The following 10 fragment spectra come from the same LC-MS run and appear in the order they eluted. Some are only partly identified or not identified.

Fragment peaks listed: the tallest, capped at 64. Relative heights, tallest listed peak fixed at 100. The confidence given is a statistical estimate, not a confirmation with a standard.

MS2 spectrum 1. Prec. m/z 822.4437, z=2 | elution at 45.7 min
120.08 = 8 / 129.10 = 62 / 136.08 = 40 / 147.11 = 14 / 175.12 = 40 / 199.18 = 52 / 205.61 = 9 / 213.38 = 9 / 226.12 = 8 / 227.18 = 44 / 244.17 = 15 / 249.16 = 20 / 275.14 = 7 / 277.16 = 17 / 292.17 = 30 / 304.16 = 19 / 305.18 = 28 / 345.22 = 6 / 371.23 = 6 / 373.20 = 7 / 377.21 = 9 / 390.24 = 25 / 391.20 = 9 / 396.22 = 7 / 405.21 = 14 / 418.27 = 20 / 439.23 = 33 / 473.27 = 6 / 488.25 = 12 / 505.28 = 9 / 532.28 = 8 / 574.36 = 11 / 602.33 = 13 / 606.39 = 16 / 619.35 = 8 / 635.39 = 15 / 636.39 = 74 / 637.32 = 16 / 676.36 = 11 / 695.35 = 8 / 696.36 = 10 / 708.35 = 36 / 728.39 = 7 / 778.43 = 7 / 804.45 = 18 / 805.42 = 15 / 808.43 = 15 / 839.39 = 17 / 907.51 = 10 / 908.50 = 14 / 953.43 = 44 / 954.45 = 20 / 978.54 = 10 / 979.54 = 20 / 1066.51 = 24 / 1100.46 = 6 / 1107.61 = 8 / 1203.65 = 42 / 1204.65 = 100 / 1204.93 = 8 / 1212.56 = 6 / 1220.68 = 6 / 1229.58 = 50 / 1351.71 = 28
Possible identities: {"YKFPQAVLYTAGQR at M+2": 0.98}
Calculated monoisotopic mass: 1640.8675 Da
Matched intensity: 31%
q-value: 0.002
Observed mass: 1642.873 Da (M+2 peak)
Order not shown by the fragments: Y1-K2, P4-Q5, T10-Q13
Ions assigned: {"175.12": "y1 +R", "532.28": "y5", "695.35": "y6 +Y", "808.43": "y7 +L", "907.51": "y8 +V", "978.54": "y9 +A", "1203.65": "y11 +PQ", "602.33": "y11^2", "292.17": "b2 +YK", "439.23": "b3 +F", "275.14": "b2-17", "396.22": "internal-PQAV", "120.08": "F immonium", "136.08": "Y immonium", "696.36": "y6+i", "979.54": "y9+i", "1204.65": "y11+i"}

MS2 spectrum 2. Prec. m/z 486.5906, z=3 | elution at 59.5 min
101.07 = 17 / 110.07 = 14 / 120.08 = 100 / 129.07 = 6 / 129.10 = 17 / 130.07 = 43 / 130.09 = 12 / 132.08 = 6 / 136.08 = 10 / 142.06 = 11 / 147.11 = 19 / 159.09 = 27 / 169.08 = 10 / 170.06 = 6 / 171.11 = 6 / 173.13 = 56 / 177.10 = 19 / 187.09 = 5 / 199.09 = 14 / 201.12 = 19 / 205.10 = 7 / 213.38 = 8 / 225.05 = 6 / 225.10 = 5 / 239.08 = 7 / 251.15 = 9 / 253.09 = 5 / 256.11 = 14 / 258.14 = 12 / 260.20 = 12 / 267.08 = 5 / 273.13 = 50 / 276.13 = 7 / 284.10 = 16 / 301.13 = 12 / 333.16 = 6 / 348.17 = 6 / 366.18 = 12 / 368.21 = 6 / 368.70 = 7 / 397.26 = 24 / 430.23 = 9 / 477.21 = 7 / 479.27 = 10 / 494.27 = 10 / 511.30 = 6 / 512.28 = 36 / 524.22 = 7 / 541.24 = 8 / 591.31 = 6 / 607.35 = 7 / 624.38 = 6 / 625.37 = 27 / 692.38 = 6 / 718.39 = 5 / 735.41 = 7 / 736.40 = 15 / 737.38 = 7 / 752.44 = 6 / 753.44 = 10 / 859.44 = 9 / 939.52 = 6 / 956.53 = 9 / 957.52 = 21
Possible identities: {"NWSLGFQIN[+0.9840]HIK": 0.95}
Calculated monoisotopic mass: 1456.7463 Da
Matched intensity: 69%
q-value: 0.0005
Observed mass: 1456.750 Da
Order not shown by the fragments: N1-W2, S3-L4, G5-Q7
Ions assigned: {"147.11": "y1 +K", "260.20": "y2 +I", "397.26": "y3 +H", "512.28": "y4 +N[+0.9840]", "625.37": "y5 +I", "957.52": "y8 +GFQ", "479.27": "y8^2", "301.13": "b2 +NW", "129.10": "y1-18", "130.09": "y1-17", "494.27": "y4-18", "736.40": "y6-17", "368.70": "y6-17^2", "284.10": "b2-17", "541.24": "b5-17", "273.13": "a2", "171.11": "internal-LG", "173.13": "internal-SL-28", "177.10": "internal-GF-28", "201.12": "internal-SL", "205.10": "internal-GF", "225.10": "internal-N[+0.9840]H-28", "251.15": "internal-HI", "253.09": "internal-N[+0.9840]H", "258.14": "internal-SLG", "276.13": "internal-FQ", "333.16": "internal-GFQ", "366.18": "internal-IN[+0.9840]H", "101.07": "Q immonium", "110.07": "H immonium", "120.08": "F immonium", "159.09": "W immonium"}

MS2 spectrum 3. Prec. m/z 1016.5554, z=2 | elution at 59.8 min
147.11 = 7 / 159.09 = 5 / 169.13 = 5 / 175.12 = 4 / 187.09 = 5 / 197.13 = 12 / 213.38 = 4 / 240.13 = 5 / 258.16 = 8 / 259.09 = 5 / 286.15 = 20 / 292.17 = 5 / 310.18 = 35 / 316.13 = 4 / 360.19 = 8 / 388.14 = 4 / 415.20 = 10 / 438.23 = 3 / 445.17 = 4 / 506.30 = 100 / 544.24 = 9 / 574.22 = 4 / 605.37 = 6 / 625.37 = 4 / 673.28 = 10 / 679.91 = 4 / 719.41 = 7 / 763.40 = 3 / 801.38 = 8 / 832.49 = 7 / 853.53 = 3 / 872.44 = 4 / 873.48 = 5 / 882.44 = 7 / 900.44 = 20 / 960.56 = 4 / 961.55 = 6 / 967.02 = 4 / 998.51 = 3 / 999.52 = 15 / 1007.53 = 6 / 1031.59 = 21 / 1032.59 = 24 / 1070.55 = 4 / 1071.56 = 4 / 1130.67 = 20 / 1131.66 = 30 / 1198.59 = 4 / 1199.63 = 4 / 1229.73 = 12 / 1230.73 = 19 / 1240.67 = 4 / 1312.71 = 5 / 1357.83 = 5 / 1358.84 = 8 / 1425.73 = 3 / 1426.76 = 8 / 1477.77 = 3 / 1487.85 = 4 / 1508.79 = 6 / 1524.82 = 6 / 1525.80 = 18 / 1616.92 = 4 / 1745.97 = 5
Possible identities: {"VWEEEKVVAQLNVPVYK at M+2": 0.99}
Calculated monoisotopic mass: 2029.0884 Da
Matched intensity: 78%
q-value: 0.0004
Observed mass: 2031.096 Da (M+2 peak)
Order not shown by the fragments: V1-W2, P14-V15
Ions assigned: {"147.11": "y1 +K", "310.18": "y2 +Y", "506.30": "y4 +PV", "605.37": "y5 +V", "719.41": "y6 +N", "832.49": "y7 +L", "960.56": "y8 +Q", "1031.59": "y9 +A", "1130.67": "y10 +V", "1229.73": "y11 +V", "1357.83": "y12 +K", "286.15": "b2 +VW", "415.20": "b3 +E", "544.24": "b4 +E", "673.28": "b5 +E", "801.38": "b6 +K", "900.44": "b7 +V", "999.52": "b8 +V", "1070.55": "b9 +A", "1198.59": "b10 +Q", "1425.73": "b12 +LN", "1524.82": "b13 +V", "292.17": "y2-18", "882.44": "b7-18", "258.16": "a2", "169.13": "internal-VP-28", "197.13": "internal-VP", "259.09": "internal-EE", "316.13": "internal-WE", "360.19": "internal-PVY", "388.14": "internal-EEE", "445.17": "internal-WEE", "159.09": "W immonium", "1032.59": "y9+i", "1131.66": "y10+i", "1230.73": "y11+i", "1358.84": "y12+i"}

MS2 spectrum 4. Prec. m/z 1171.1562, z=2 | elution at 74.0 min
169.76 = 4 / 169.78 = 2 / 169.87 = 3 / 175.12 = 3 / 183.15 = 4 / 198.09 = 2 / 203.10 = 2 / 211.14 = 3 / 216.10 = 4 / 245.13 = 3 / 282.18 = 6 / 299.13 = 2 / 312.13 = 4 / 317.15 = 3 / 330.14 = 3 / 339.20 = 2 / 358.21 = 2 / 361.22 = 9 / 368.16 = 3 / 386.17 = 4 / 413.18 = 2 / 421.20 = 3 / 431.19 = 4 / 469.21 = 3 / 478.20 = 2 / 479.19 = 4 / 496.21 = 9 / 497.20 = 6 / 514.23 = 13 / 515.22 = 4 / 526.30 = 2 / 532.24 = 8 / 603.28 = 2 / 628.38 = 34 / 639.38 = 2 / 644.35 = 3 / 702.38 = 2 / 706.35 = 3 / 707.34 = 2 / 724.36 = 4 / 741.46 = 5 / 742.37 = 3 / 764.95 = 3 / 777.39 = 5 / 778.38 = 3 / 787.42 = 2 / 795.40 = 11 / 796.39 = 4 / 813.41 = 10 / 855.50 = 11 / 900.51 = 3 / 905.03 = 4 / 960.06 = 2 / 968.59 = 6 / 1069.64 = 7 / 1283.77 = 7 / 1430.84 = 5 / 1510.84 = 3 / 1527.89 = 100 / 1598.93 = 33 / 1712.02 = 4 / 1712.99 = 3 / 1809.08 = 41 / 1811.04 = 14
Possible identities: {"TTGGSQPIAPFITTLNIPAVSVR at M+1": 0.99}
Calculated monoisotopic mass: 2339.2849 Da
Matched intensity: 79%
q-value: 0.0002
Observed mass: 2340.298 Da (M+1 peak)
Order not shown by the fragments: S5-Q6, I12-T13, P18-V20, S21-V22
Ions assigned: {"175.12": "y1 +R", "361.22": "y3 +SV", "628.38": "y6 +PAV", "741.46": "y7 +I", "855.50": "y8 +N", "968.59": "y9 +L", "1069.64": "y10 +T", "1283.77": "y12 +IT", "1430.84": "y13 +F", "1527.89": "y14 +P", "1598.93": "y15 +A", "1712.02": "y16 +I", "1809.08": "y17 +P", "905.03": "y17^2", "203.10": "b2 +TT", "317.15": "b4 +GG", "532.24": "b6 +SQ", "742.37": "b8 +PI", "813.41": "b9 +A", "960.06": "y18-18^2", "299.13": "b4-18", "386.17": "b5-18", "514.23": "b6-18", "724.36": "b8-18", "795.40": "b9-18", "796.39": "b9-17", "183.15": "internal-PI-28", "198.09": "internal-SQ-18", "211.14": "internal-PI", "216.10": "internal-SQ", "245.13": "internal-PF", "282.18": "internal-PIA", "330.14": "internal-GGSQ", "339.20": "internal-QPI", "358.21": "internal-PFI", "526.30": "internal-PIAPF", "639.38": "internal-PIAPFI"}

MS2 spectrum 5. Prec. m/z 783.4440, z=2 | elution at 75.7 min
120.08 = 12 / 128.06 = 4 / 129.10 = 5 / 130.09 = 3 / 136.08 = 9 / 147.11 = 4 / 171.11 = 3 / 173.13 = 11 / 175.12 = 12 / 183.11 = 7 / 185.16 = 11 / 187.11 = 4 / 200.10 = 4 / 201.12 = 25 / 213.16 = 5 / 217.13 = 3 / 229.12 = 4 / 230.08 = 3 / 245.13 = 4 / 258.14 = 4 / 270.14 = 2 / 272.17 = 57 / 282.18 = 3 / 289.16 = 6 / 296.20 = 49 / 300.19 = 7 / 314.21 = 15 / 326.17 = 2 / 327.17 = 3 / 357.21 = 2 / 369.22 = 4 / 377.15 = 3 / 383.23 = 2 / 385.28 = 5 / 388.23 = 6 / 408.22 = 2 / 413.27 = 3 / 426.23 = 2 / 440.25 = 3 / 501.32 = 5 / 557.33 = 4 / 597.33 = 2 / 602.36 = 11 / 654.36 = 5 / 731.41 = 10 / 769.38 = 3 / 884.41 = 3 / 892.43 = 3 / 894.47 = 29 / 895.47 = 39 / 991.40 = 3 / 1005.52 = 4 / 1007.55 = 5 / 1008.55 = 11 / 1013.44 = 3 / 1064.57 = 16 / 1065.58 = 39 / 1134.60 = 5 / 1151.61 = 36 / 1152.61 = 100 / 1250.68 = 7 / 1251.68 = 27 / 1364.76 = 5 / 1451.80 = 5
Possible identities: {"ISLVSGIYETLVNR at M+2": 0.99}
Calculated monoisotopic mass: 1562.8668 Da
Matched intensity: 73%
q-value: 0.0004
Observed mass: 1564.873 Da (M+2 peak)
Order not shown by the fragments: I1-S2
Ions assigned: {"175.12": "y1 +R", "289.16": "y2 +N", "388.23": "y3 +V", "501.32": "y4 +L", "602.36": "y5 +T", "731.41": "y6 +E", "894.47": "y7 +Y", "1007.55": "y8 +I", "1064.57": "y9 +G", "1151.61": "y10 +S", "1250.68": "y11 +V", "201.12": "b2 +IS", "314.21": "b3 +L", "413.27": "b4 +V", "557.33": "b6 +SG", "183.11": "b2-18", "296.20": "b3-18", "173.13": "a2", "385.28": "a4", "258.14": "internal-SGI", "282.18": "internal-SLV-18", "300.19": "internal-SLV", "357.21": "internal-LVSG", "136.08": "Y immonium", "895.47": "y7+i", "1008.55": "y8+i", "1065.58": "y9+i", "1152.61": "y10+i", "1251.68": "y11+i"}

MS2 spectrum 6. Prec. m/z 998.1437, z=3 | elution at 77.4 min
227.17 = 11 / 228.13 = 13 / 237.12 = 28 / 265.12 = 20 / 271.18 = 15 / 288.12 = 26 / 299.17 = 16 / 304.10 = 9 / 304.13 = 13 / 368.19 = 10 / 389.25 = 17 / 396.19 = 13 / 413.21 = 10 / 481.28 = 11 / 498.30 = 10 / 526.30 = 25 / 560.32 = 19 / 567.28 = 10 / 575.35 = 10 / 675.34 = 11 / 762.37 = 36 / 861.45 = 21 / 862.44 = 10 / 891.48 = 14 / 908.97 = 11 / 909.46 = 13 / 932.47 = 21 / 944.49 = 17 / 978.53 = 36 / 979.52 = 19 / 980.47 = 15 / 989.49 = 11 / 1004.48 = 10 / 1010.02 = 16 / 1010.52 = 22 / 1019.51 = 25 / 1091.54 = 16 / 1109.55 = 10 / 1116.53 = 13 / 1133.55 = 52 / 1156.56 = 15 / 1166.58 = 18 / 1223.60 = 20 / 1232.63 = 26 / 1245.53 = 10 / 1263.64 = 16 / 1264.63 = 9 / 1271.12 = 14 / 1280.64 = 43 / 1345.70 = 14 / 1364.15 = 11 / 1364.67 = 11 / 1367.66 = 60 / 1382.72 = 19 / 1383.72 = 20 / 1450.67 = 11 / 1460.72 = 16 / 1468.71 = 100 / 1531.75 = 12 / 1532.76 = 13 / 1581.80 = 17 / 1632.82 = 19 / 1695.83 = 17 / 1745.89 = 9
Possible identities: {"YTGETEQYMAALTADLVNSAVSDNGNKK at M+2": 0.95, "YTGETEQ[+0.9840]YMAALTADLVNSAVSDNGNKK at M+1": 0.05}
Calculated monoisotopic mass: 2989.3975 Da
Matched intensity: 42%
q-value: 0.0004
Observed mass: 2991.409 Da (M+2 peak)
Order not shown by the fragments: Y1-T2, G3-Q7, N24-G25, N26-K28
Ions assigned, taking the likeliest candidate: {"389.25": "y3 +NKK", "560.32": "y5 +NG", "675.34": "y6 +D", "762.37": "y7 +S", "861.45": "y8 +V", "932.47": "y9 +A", "1019.51": "y10 +S", "1133.55": "y11 +N", "567.28": "y11^2", "1232.63": "y12 +V", "1345.70": "y13 +L", "1460.72": "y14 +D", "1531.75": "y15 +A", "1632.82": "y16 +T", "1745.89": "y17 +L", "908.97": "y18^2 +A", "944.49": "y19^2 +A", "1010.02": "y20^2 +M", "1091.54": "y21^2 +Y", "265.12": "b2 +YT", "1245.53": "b11", "1116.53": "y11-17", "304.13": "b3-18", "237.12": "a2", "288.12": "internal-TGE", "1010.52": "y20^2+i", "1532.76": "y15+i"}

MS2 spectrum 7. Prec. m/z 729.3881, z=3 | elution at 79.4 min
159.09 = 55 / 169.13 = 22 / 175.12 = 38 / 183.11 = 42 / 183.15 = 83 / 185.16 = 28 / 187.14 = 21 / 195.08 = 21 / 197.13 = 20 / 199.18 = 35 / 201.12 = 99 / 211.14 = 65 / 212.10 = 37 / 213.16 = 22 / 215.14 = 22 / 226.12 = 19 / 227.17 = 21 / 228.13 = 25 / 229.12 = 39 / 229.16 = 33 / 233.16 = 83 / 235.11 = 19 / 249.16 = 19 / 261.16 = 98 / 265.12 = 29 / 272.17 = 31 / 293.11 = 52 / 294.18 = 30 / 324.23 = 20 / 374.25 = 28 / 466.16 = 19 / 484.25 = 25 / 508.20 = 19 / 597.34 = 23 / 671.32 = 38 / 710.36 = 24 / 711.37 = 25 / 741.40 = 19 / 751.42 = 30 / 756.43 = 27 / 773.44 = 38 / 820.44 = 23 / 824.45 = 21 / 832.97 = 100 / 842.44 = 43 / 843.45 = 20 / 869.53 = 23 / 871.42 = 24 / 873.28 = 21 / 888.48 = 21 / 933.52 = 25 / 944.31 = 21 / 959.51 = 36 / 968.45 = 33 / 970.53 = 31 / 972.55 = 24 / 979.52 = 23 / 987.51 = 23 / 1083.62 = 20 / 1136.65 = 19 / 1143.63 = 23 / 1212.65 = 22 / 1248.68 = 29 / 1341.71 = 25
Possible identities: {"EVYEPILEELKTYGINFK at M+1": 0.99}
Calculated monoisotopic mass: 2184.1354 Da
Matched intensity: 28%
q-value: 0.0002
Observed mass: 2185.142 Da (M+1 peak)
Order not shown by the fragments: E1-V2, Y3-E4, P5-L7, Y13-G14, I15-N16, F17-K18
Ions assigned: {"294.18": "y2 +FK", "261.16": "y4^2 +IN", "741.40": "y6 +YG", "842.44": "y7 +T", "970.53": "y8 +K", "1083.62": "y9 +L", "1212.65": "y10 +E", "1341.71": "y11 +E", "832.97": "y14^2 +PIL", "229.12": "b2 +EV", "824.45": "y14-17^2", "888.48": "y15-18^2", "201.12": "a2", "324.23": "internal-PIL"}

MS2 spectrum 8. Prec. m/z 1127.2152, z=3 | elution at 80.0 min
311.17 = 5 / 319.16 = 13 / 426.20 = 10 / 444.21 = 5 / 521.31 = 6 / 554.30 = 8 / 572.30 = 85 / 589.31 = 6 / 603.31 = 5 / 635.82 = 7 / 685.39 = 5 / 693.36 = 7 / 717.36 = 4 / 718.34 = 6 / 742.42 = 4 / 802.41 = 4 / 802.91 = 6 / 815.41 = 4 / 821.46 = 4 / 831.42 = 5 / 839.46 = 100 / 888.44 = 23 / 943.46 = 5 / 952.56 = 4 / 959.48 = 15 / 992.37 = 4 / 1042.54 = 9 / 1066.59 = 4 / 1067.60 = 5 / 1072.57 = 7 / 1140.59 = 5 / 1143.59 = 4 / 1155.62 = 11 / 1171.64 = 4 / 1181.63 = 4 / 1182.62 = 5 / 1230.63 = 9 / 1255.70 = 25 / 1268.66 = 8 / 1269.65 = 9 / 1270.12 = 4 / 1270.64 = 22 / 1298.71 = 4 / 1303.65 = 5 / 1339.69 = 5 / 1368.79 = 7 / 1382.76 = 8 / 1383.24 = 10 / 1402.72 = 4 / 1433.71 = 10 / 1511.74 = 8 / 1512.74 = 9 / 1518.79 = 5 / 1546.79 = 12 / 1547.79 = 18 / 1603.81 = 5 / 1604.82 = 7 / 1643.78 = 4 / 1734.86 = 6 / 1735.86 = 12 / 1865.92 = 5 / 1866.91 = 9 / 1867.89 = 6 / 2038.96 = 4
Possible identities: {"FGVERPEQVIDYLGMMGDASDNIPGLPGVGDK at M+3": 0.99}
Calculated monoisotopic mass: 3375.6115 Da
Matched intensity: 72%
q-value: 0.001
Observed mass: 3378.624 Da (M+3 peak)
Order not shown by the fragments: F1-R5, P6-E7, G17-D18, P27-V29, G30-K32
Ions assigned: {"319.16": "y3 +GDK", "572.30": "y6 +PGV", "685.39": "y7 +L", "742.42": "y8 +G", "839.46": "y9 +P", "952.56": "y10 +I", "1066.59": "y11 +N", "1181.63": "y12 +D", "1268.66": "y13 +S", "1339.69": "y14 +A", "1511.74": "y16 +GD", "589.31": "b5", "815.41": "b7 +PE", "943.46": "b8 +Q", "1042.54": "b9 +V", "1155.62": "b10 +I", "1270.64": "b11 +D", "635.82": "b11^2", "1433.71": "b12 +Y", "717.36": "b12^2", "1546.79": "b13 +L", "1603.81": "b14 +G", "802.41": "b14^2", "1734.86": "b15 +M", "1865.92": "b16 +M", "554.30": "y6-18", "821.46": "y9-18", "1518.79": "a13", "311.17": "internal-PGVG", "426.20": "internal-PGVGD", "521.31": "internal-PGLPGV", "802.91": "b14^2+i", "1067.60": "y11+i", "1182.62": "y12+i", "1269.65": "y13+i", "1512.74": "y16+i", "1547.79": "b13+i", "1604.82": "b14+i", "1735.86": "b15+i", "1866.91": "b16+i"}

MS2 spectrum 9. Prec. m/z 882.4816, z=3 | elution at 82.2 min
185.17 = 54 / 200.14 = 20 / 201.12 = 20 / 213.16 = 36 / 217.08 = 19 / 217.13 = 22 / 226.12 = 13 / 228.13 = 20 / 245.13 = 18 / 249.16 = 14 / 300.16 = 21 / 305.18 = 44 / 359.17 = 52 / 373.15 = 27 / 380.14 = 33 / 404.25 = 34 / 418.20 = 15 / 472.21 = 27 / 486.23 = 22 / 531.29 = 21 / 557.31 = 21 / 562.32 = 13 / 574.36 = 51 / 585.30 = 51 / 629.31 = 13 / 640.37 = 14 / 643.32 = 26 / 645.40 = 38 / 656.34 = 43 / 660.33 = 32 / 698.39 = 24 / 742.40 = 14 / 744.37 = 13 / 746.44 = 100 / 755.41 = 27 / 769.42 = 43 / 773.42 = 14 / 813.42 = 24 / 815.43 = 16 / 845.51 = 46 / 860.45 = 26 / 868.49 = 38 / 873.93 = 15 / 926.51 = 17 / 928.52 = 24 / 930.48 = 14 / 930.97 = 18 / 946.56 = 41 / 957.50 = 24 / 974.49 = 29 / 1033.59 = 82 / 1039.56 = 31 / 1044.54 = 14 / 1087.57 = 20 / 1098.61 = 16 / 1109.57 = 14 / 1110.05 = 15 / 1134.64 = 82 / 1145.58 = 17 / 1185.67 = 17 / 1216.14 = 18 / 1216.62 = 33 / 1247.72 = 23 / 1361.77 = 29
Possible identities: {"IGEWVLAVGNPFNLTSTVTAGIVSAK at M+1": 0.95}
Calculated monoisotopic mass: 2643.4272 Da
Matched intensity: 62%
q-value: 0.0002
Observed mass: 2644.423 Da (M+1 peak)
Order not shown by the fragments: I1-E3, G9-N10, P11-F12, G21-I22, S24-K26
Ions assigned: {"305.18": "y3 +SAK", "404.25": "y4 +V", "574.36": "y6 +GI", "645.40": "y7 +A", "746.44": "y8 +T", "845.51": "y9 +V", "946.56": "y10 +T", "1033.59": "y11 +S", "1134.64": "y12 +T", "1247.72": "y13 +L", "1361.77": "y14 +N", "300.16": "b3 +IGE", "486.23": "b4 +W", "585.30": "b5 +V", "698.39": "b6 +L", "769.42": "b7 +A", "868.49": "b8 +V", "1039.56": "b10 +GN", "200.14": "y2-18", "201.12": "y2-17", "557.31": "a5", "185.17": "internal-VL-28", "213.16": "internal-VL", "217.13": "internal-PF-28", "228.13": "internal-NL", "245.13": "internal-PF", "359.17": "internal-NPF", "373.15": "internal-GEW", "660.33": "internal-PFNLTS"}

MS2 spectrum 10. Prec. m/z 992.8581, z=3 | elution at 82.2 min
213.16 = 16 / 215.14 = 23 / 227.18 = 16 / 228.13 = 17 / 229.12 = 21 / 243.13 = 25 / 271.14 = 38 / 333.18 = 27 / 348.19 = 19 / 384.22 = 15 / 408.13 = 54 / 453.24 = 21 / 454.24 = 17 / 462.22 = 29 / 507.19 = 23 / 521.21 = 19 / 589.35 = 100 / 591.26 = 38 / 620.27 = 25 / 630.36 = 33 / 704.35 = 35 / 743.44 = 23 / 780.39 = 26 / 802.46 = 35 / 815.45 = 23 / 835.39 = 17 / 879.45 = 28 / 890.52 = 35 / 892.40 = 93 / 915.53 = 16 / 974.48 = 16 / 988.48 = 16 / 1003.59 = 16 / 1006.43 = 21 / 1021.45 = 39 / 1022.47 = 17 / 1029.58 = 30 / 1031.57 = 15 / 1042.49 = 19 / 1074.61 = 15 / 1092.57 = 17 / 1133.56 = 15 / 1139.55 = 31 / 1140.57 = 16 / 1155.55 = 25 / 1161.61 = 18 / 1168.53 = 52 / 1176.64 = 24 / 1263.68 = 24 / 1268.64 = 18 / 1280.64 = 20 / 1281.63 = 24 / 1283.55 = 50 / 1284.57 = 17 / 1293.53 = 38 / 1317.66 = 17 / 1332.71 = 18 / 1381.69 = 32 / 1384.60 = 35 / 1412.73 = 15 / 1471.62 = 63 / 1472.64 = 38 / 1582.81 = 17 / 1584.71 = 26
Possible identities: {"LAANKPIEVIEGNLMTGMNVVGDLFGSGK at M+2": 0.55}
Observed mass: 2975.552 Da (M+2 peak)
Ions assigned: {"348.19": "y4", "780.39": "y8", "879.45": "y9 +V", "1092.57": "y11 +NV", "1280.64": "y13 +GM", "1381.69": "y14 +T", "1332.71": "b13-17", "1281.63": "y13+i"}

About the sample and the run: The sample under study is from Maribacter sp. MAR_2009_72. Enzymatic digestion was performed using trypsin. The measurements used Q Exactive HF as the mass spectrometer and HCD for fragmentation.